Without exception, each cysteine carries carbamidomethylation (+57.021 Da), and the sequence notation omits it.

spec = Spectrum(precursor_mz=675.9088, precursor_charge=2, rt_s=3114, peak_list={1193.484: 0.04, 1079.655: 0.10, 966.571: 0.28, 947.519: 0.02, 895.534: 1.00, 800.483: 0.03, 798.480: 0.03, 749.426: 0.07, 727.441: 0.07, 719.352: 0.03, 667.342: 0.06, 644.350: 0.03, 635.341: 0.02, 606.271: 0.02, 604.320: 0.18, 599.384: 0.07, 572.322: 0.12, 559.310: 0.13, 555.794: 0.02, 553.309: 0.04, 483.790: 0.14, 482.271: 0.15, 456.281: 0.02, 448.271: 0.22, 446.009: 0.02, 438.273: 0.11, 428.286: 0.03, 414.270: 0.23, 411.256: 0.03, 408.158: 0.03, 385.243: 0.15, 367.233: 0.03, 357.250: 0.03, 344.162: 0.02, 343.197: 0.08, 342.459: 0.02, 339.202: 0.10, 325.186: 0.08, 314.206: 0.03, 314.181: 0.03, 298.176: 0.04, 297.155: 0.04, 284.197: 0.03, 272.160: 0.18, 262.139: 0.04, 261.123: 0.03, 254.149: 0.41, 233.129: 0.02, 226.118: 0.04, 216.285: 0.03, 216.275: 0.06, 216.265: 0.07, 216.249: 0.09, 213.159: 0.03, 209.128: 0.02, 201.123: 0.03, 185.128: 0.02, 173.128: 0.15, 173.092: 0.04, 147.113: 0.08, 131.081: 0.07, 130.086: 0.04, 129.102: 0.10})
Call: ATVLAPAQGKPGIK, probability 99%
Formula: C61H107N17O17 | Calculated monoisotopic mass: 1349.8031 Da | Share of listed intensity explained: 69% | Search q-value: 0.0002 | Measured neutral mass: 1349.803 Da
Fragment ions: 129.102: y1-H2O; 130.086: y1-NH3; 147.113: y1; 173.092: b2; 173.128: TV-CO internal; 185.128: LA internal; 201.123: TV internal; 213.159: VL internal; 254.149: b3-H2O; 272.160: b3; 284.197: VLA internal; 297.155: PAQ internal; 314.181: QGK internal; 314.206: TVL internal; 357.250: a4; 367.233: b4-H2O; 385.243: b4; 414.270: y4; 428.286: a5; 438.273: b5-H2O; 448.271: y9^2; 456.281: b5; 482.271: PAQGK internal; 483.790: y10^2; 599.384: y6; 727.441: y7; 798.480: y8; 895.534: y9; 966.571: y10; 1079.655: y11

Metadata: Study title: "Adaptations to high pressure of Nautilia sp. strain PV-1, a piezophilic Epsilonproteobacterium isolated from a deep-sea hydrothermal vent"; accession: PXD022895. Organism of origin: Nautilia sp. PV-1. Sample conditions: strain: PV-1; material: cells; genome: NZ_CP026530. The proteins had been digested by trypsin. MS instrument: Q Exactive HF.